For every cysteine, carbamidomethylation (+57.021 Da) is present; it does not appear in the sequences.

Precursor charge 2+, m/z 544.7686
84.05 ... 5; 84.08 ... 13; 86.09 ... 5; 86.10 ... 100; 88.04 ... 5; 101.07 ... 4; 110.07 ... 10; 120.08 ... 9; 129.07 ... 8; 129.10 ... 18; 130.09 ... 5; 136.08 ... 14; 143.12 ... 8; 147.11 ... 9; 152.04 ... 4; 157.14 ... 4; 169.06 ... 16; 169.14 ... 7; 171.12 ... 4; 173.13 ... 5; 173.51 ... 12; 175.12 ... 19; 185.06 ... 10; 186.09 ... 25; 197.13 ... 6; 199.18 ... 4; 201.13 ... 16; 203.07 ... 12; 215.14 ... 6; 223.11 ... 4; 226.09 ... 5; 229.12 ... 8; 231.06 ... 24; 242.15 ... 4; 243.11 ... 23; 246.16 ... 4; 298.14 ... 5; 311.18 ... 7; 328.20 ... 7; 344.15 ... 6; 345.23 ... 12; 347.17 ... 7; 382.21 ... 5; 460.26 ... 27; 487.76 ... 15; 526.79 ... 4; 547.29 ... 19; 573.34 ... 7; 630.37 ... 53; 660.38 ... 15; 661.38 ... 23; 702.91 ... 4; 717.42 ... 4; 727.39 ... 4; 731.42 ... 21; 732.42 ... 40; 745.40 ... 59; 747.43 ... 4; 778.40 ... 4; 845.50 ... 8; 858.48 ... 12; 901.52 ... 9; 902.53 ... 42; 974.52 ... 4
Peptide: DDLN[Deamidated]GLDVAR (99%)
Mods: deamidation on N4; Error: +7.4 ppm; Intensity explained: 45%; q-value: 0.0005; Source protein: Homoserine dehydrogenase (HOM6, P31116); Residues: 213-222; Order not shown by the fragments: none
Peak labels:
imm(L/I)	86.10
a1	88.04
GL-CO internal	143.12
GL internal	171.12
y1	175.12
DL-CO internal	201.13
a2	203.07
DL internal	229.12
b2	231.06
y2	246.16
y3-NH3	328.20
b3	344.15
y3	345.23
y4	460.26
y5	573.34
y6	630.37
y7-H2O	727.39
y7	745.40
y8	858.48

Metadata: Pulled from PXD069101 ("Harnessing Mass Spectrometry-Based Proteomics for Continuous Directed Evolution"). Taxonomy: Saccharomyces cerevisiae. Experimental condition: method: nano C18 LC, Orbitrap Fusion DDA, label-free. Protein digestion was performed with trypsin. These are HCD spectra.